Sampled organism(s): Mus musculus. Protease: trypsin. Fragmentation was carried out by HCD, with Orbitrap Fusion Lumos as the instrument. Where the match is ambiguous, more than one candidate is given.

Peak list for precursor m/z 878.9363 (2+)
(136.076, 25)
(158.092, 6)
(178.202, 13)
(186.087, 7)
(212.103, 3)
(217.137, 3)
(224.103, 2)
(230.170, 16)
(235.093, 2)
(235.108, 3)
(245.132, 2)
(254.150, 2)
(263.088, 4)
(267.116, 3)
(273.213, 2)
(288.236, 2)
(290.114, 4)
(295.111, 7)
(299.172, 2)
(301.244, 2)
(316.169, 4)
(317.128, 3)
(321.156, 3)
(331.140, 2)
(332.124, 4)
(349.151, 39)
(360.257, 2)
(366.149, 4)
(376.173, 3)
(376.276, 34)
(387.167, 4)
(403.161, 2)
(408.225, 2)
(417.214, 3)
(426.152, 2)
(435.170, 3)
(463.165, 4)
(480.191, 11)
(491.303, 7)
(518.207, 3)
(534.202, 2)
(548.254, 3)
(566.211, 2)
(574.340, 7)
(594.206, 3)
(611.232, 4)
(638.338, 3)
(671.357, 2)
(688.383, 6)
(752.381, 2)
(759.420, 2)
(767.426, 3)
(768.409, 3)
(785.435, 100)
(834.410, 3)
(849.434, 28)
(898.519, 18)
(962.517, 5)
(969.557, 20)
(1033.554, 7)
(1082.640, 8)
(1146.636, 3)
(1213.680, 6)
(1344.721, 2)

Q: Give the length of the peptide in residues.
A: 13 residues.

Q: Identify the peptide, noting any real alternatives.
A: NAYMMIALPNM[+15.9949]DK[+229.1629], probability 99%

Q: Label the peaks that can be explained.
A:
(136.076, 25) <imm(Y)>
(158.092, 6) <a2>
(178.202, 13) <n/a>
(186.087, 7) <b2>
(212.103, 3) <internal PN>
(217.137, 3) <internal MI-CO>
(224.103, 2) <n/a>
(230.170, 16) <tag ion>
(235.093, 2) <internal MM-CO>
(235.108, 3) <internal AY>
(245.132, 2) <internal MI>
(254.150, 2) <n/a>
(263.088, 4) <internal MM>
(267.116, 3) <internal YM-CO>
(273.213, 2) <n/a>
(288.236, 2) <n/a>
(290.114, 4) <n/a>
(295.111, 7) <internal YM>
(299.172, 2) <n/a>
(301.244, 2) <n/a>
(316.169, 4) <internal MIA>
(317.128, 3) <n/a>
(321.156, 3) <a3>
(331.140, 2) <b3-H2O>
(332.124, 4) <b3-NH3>
(349.151, 39) <b3>
(360.257, 2) <n/a>
(366.149, 4) <internal AYM>
(376.173, 3) <internal MMI>
(376.276, 34) <y1>
(387.167, 4) <n/a>
(403.161, 2) <n/a>
(408.225, 2) <n/a>
(417.214, 3) <n/a>
(426.152, 2) <internal YMM>
(435.170, 3) <n/a>
(463.165, 4) <b4-NH3>
(480.191, 11) <b4>
(491.303, 7) <y2>
(518.207, 3) <n/a>
(534.202, 2) <n/a>
(548.254, 3) <n/a>
(566.211, 2) <n/a>
(574.340, 7) <y3-CH4SO>
(594.206, 3) <b5-NH3>
(611.232, 4) <b5>
(638.338, 3) <y3>
(671.357, 2) <n/a>
(688.383, 6) <y4-CH4SO>
(752.381, 2) <y4>
(759.420, 2) <n/a>
(767.426, 3) <n/a>
(768.409, 3) <n/a>
(785.435, 100) <y5-CH4SO>
(834.410, 3) <n/a>
(849.434, 28) <y5>
(898.519, 18) <y6-CH4SO>
(962.517, 5) <y6>
(969.557, 20) <y7-CH4SO>
(1033.554, 7) <y7>
(1082.640, 8) <y8-CH4SO>
(1146.636, 3) <y8>
(1213.680, 6) <y9-CH4SO>
(1344.721, 2) <y10-CH4SO>

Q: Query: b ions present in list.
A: b2, b3, b4 and b5.